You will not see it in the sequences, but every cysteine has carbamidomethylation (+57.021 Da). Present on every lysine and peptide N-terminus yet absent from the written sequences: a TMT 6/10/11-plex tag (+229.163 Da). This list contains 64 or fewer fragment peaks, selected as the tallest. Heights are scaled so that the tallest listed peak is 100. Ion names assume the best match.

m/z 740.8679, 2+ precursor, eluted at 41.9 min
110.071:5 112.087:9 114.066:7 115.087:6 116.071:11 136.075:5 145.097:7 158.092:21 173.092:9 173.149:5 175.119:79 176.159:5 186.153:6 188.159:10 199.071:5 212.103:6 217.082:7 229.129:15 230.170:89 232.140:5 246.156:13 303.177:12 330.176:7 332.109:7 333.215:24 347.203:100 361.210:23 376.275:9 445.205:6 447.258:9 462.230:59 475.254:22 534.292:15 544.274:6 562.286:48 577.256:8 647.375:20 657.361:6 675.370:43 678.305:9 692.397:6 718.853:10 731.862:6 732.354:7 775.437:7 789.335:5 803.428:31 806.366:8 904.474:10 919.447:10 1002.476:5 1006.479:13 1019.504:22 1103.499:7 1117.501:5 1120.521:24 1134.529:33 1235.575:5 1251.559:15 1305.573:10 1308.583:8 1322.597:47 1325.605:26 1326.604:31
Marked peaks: 112.087 -> Imm-R-NH3, 145.097 -> internal TA-CO, 158.092 -> y1-NH3, 173.092 -> internal TA, 175.119 -> y1, 199.071 -> internal TD-H2O, 217.082 -> internal TD, 229.129 -> y2-NH3, 230.170 -> cleaved tag, 246.156 -> y2, 330.176 -> y3-NH3, 332.109 -> internal TDD, 333.215 -> a1, 347.203 -> y3, 361.210 -> b1, 445.205 -> y4-NH3, 447.258 -> a2, 462.230 -> y4, 475.254 -> b2, 534.292 -> a3, 544.274 -> b3-H2O, 562.286 -> b3, 577.256 -> y5, 647.375 -> a4, 657.361 -> b4-H2O, 675.370 -> b4, 678.305 -> y6, 731.862 -> precursor-H2O++, 732.354 -> precursor-NH3++, 775.437 -> a5, 789.335 -> y7-NH3, 803.428 -> b5, 806.366 -> y7, 904.474 -> b6, 919.447 -> y8, 1002.476 -> b7-NH3, 1006.479 -> y9, 1019.504 -> b7, 1103.499 -> y10-NH3, 1117.501 -> b8-NH3, 1120.521 -> y10, 1134.529 -> b8, 1235.575 -> b9
Assignment: MNSLQTDDTAR
P(correct): 99%
Modifications: only the fixed ones
Formula: C56[13C]4H102N17[15N]O23S
Monoisotopic mass: 1479.7190 Da
Mass error: +1.5 ppm
Matched intensity: 78%
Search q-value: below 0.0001
Observed mass: 1479.721 Da

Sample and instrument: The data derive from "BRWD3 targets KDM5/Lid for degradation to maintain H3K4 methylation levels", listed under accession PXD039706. The sample derives from Drosophila melanogaster. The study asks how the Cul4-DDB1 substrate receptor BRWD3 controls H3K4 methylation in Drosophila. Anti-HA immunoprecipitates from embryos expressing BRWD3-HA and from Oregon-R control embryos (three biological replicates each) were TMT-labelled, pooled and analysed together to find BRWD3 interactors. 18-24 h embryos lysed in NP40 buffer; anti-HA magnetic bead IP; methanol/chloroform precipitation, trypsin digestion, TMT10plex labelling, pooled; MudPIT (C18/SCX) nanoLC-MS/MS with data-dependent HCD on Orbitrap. Sample conditions: material: embryos; time: 18-24 h after egg laying; extract: anti-HA immunoprecipitation; mixed conditions: BRWD3-HA IP and Oregon-R control IP, 3 replicates each. Protease used: trypsin. Instrument = Orbitrap Fusion; fragmentation = HCD.